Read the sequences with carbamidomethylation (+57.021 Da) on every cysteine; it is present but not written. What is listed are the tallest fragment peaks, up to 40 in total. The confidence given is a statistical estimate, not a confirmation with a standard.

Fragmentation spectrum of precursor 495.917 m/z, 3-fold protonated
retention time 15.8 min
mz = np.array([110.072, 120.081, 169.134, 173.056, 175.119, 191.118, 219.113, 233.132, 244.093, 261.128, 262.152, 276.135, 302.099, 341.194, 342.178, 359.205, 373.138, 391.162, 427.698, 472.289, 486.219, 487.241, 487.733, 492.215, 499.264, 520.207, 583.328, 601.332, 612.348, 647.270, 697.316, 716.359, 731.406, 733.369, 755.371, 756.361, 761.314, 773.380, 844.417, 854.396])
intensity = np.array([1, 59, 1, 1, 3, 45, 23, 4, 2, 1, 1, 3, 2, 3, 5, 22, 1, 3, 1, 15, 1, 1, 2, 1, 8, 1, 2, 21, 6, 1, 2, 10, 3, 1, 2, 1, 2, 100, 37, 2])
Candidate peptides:
#1 M[Oxidation]LEEQNLISAHGK [good]
Molecular formula: C62H104N18O22S
Theoretical neutral mass: 1484.7293 Da
Matched intensity: 7%
Cleavages seen: 6 of 12
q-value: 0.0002
Protein: Cyclic AMP receptor protein (VC_2614, Q9KNW6)
Neutral mass: 1484.729 Da
Order taken from the database: M1-L2, E3-Q5, S9-A10, H11-K13
Explained peaks:
imm(H) 110.072
a2 233.132
b2 261.128
y3 341.194
y5 499.264
y6 612.348
b5 647.270
b6-CH4SO 697.316
b6 761.314
Likely co-fragmented peptide: FAGDELPSR (2+, m/z 496.24): y1 175.119, b2 219.113, y2 262.152, b3 276.135, y3 359.205, b4 391.162, y4 472.289, b5 520.207, y5 601.332, y6 716.359, y7 773.380, y8 844.417

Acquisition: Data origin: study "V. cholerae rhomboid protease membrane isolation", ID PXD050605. Organism: Vibrio cholerae O1 biovar El Tor str. N16961. Experimental condition: strain: N16961; material: membrane fraction; fraction: gel band 10. Enzyme used for proteolysis: trypsin. Mass spectrometer: Orbitrap Fusion Lumos.